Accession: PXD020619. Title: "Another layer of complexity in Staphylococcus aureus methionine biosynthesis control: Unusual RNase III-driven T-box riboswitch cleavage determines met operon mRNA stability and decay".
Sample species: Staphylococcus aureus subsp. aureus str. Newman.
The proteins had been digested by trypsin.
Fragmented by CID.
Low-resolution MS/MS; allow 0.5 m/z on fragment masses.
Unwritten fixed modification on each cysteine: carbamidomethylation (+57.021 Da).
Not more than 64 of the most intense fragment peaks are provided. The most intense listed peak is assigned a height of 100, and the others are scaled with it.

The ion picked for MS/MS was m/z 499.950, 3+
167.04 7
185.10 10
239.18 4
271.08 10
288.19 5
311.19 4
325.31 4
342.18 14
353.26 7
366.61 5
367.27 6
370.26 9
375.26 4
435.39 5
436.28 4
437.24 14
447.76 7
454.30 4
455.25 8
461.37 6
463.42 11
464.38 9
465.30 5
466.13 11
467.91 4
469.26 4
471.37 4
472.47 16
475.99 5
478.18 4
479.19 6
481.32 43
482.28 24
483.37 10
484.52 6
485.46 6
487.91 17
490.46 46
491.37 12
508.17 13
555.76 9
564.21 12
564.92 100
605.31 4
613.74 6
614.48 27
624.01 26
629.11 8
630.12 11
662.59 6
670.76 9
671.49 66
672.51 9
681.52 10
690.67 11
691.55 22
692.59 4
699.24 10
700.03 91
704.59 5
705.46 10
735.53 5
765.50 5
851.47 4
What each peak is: y4 = 463.42; y10^2+ = 508.17; y11^2+ = 564.92; y12^2+ = 614.48; y13^2+ = 671.49; y14^2+ = 700.03; b3 = 271.08; b4 = 370.26; b4-NH3 = 353.26
Matches:
* VGNVLASHGLSK[Label:13C(6)15N(2)]GDK[Label:13C(6)15N(2)] [high]
Modified residues: a heavy SILAC label on K12 and a heavy SILAC label on K15
Chemical formula: C51[13C]12H108N16[15N]4O21
Bond coverage: 6 of 14
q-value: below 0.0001
Organism: Staphylococcus aureus
Measured neutral mass: 1496.828 Da
Stretches of unproven order: A6-S11, K12-K15